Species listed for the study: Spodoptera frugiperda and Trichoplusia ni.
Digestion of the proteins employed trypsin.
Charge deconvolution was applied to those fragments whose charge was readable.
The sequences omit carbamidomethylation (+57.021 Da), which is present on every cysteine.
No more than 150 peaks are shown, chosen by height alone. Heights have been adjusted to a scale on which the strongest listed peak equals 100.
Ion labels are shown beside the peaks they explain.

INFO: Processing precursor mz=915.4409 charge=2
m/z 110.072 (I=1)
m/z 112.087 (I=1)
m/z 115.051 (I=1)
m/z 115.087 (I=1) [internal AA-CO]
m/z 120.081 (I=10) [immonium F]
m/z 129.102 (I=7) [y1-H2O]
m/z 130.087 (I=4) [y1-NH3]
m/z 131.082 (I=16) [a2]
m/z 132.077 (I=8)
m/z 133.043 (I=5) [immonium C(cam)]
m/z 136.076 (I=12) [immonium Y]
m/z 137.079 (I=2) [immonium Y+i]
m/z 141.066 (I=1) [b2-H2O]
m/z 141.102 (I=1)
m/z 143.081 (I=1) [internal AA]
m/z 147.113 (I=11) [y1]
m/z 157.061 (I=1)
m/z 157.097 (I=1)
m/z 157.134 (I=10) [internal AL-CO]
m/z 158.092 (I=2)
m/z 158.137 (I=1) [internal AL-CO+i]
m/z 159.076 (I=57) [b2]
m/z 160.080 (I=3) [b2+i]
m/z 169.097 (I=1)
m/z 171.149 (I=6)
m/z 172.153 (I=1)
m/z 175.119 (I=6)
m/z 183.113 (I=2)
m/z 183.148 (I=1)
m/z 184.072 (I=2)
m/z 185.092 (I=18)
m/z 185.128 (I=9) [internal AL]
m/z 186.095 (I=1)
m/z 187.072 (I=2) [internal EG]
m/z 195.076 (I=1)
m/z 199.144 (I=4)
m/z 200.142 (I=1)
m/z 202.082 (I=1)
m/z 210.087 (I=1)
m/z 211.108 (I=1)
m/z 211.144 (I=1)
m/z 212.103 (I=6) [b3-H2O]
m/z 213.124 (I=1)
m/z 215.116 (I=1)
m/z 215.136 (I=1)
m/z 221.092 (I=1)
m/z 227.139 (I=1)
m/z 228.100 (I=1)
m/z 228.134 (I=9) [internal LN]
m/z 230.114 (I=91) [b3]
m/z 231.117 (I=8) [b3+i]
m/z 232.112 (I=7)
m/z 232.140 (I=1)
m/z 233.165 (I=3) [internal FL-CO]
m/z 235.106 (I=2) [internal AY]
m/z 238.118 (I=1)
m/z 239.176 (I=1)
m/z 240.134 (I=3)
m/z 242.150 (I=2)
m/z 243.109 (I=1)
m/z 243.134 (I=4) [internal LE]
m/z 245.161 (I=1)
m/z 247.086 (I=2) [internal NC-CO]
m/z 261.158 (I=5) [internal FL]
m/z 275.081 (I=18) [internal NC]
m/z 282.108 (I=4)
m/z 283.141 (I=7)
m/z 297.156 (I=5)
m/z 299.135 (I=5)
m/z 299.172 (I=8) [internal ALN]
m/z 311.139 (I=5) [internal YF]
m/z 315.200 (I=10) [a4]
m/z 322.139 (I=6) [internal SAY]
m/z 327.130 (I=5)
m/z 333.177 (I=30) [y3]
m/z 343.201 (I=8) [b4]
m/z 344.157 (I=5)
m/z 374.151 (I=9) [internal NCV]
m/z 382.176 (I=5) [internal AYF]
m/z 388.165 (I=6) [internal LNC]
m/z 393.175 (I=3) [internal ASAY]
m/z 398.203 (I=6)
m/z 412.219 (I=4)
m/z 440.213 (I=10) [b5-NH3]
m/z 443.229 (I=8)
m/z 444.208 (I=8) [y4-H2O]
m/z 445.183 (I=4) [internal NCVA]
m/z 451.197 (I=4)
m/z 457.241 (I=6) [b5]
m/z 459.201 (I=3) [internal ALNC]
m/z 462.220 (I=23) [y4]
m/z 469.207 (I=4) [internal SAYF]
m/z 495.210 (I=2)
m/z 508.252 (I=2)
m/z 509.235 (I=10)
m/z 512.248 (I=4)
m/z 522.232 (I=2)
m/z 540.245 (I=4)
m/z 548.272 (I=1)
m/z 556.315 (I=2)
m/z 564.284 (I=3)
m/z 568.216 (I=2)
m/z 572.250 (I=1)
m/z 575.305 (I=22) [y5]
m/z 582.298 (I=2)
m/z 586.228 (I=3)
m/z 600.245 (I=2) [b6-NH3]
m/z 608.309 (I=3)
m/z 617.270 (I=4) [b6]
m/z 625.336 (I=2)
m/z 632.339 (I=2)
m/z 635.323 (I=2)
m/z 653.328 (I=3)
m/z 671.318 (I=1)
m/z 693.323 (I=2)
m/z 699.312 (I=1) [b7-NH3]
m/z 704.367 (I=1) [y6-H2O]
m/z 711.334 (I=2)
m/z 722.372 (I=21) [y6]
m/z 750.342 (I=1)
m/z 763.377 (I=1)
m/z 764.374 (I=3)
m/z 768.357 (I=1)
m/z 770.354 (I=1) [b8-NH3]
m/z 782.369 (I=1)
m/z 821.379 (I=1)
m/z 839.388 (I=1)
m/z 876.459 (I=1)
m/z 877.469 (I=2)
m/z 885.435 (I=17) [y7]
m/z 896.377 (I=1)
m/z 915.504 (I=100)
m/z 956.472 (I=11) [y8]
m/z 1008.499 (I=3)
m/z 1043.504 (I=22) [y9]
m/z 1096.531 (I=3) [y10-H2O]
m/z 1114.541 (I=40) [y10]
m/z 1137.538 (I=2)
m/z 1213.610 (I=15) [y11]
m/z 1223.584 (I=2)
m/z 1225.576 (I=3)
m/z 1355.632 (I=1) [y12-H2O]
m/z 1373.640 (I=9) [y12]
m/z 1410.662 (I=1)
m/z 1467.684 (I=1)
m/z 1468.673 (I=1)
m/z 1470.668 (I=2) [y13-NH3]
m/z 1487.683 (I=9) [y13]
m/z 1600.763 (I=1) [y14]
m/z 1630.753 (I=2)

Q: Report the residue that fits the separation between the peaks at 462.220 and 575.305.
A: The observed gap, 113.085, agrees with the residue mass of leucine or isoleucine (L/I), 113.084.

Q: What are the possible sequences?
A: SAALNCVASAYFLEGEK [0.99]